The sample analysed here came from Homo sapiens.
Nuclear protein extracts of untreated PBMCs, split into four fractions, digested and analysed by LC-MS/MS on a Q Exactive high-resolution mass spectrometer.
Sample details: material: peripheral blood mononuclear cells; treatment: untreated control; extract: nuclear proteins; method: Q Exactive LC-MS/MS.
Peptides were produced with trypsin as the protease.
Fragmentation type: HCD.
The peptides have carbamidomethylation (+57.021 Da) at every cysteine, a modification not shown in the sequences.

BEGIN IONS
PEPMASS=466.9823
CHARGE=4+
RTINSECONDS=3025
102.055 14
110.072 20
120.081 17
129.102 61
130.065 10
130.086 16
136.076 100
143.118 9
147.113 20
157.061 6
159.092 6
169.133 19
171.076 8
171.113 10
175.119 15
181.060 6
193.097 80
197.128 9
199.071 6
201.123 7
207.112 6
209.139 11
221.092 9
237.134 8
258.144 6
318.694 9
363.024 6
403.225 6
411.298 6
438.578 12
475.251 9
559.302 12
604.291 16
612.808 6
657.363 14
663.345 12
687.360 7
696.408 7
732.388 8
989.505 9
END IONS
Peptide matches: {"GYESDPVKAWKEAQEK": "very high, 99%"}
Mass error: -0.1 ppm | Source protein: DNA topoisomerase 2-beta (TOP2B, Q02880) | Protein positions: 1102-1117 | Order not shown by the fragments: G1-Y2, E3-D5, P6-V7, A9-W10, A13-E15
Labelled peaks:
136.076	Y immonium
193.097	a2
129.102	y1-H2O
147.113	y1
169.133	int(PV-CO)
130.086	y1-NH3
604.291	y5
657.363	y11^2
102.055	E immonium
438.578	y11^3
559.302	y9^2
989.505	y8
221.092	b2
197.128	int(PV)
475.251	y4
732.388	y6
159.092	W immonium
258.144	y2-H2O